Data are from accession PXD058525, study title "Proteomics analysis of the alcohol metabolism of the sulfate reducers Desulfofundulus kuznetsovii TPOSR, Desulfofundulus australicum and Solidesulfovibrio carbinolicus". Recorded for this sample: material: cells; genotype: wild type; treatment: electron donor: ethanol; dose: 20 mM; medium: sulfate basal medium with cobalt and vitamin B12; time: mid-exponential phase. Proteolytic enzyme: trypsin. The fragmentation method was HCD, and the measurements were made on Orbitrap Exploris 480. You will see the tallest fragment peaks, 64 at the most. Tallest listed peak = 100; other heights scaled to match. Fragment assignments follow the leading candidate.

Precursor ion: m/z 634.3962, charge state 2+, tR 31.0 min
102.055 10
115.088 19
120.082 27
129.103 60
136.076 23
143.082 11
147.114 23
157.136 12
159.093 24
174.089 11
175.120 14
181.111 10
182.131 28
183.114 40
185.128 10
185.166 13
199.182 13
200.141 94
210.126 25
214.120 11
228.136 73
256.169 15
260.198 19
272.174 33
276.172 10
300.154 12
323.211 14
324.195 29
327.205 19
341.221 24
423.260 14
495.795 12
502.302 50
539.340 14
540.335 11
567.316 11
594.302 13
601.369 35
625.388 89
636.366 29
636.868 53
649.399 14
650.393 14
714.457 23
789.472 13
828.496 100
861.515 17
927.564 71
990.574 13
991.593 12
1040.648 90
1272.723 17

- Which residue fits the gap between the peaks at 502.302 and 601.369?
  A difference of 99.067 is observed; it matches valine (V), residue mass 99.068.

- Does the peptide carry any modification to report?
  Modifications to report: none.

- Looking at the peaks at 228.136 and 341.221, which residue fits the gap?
  The difference is 113.085, which corresponds to leucine or isoleucine (L/I), residue mass 113.084.

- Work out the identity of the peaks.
    828.496 y8
  200.141 a2
  1040.648 y10
  625.388 parent-H2O(2+)
  228.136 b2
  927.564 y9
  129.103 y1-H2O
  502.302 y5
  601.369 y6
  324.195 b3-NH3
  210.126 b2-H2O
  341.221 b3
  714.457 y7
  147.114 y1
  327.205 LVN internal
  260.198 y2
  423.260 b4-NH3
  323.211 b3-H2O
  649.399 b6-H2O
  650.393 b6-NH3
  990.574 b10-H2O
  157.136 AI-CO internal
  214.120 VN internal
  185.128 AI internal

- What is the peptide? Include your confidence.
  * QVLVNLVGNAIK, 0.99

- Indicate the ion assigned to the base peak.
  That's y8 at m/z 828.496, in other words the last 8 residues (NLVGNAIK), charge 1+.

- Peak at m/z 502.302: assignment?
  The identity of the m/z 502.302 peak is y5: the last 5 residues (GNAIK), charge 1+.